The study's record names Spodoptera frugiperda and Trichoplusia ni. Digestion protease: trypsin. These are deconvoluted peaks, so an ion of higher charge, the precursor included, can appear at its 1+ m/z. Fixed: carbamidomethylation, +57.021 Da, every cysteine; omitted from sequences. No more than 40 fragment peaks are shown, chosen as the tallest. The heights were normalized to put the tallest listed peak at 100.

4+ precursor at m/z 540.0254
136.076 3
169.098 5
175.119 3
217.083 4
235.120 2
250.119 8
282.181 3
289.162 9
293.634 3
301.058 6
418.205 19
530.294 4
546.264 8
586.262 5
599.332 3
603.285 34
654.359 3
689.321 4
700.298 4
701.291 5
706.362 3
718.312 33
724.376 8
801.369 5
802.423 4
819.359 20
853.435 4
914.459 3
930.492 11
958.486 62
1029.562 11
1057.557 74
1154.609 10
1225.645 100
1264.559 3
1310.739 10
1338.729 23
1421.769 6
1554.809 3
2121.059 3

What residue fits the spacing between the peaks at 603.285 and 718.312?
Spacing 115.027 -> aspartate (D), residue mass 115.027.

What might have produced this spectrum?
TPRPNASPHVPAITDGQENR (prob. 0.99)

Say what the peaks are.
ion	m/z
b12	1225.645
b10	1057.557
b9	958.486
y5	603.285
y6	718.312
b13	1338.729
y7	819.359
y3	418.205
a10	1029.562
a9	930.492
b11	1154.609
a13	1310.739
y2	289.162
b7	724.376
y4	546.264
b14-H2O	1421.769
int. PA	169.098
y6-NH3	701.291
y5-NH3	586.262
int. TD	217.083
y6-H2O	700.298
b15	1554.809
int. PAI	282.181
y1	175.119
y5-NH3++	293.634
b7-H2O	706.362
int. PH	235.120

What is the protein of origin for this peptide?
dynamin GTPase (LOC113508433, A0A7E5X4D3, Trichoplusia ni), residues 530 to 549.